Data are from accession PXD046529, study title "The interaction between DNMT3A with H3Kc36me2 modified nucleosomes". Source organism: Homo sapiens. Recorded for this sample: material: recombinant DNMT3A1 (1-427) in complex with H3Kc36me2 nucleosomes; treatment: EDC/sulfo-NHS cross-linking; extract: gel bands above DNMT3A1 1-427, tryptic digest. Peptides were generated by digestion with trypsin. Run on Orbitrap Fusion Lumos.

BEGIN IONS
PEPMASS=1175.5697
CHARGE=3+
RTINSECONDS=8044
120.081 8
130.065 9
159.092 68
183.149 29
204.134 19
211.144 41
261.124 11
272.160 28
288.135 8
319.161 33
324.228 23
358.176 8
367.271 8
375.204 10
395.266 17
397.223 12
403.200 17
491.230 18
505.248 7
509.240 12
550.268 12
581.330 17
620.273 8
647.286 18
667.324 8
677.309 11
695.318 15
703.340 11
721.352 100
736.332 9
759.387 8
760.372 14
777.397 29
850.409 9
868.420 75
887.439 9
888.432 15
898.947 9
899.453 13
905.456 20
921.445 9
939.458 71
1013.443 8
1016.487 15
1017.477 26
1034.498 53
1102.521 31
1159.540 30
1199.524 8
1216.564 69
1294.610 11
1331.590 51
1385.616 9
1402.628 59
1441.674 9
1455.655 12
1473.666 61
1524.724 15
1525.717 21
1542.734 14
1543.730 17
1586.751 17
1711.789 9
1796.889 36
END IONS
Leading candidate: unassigned
Precursor neutral mass: 3523.687 Da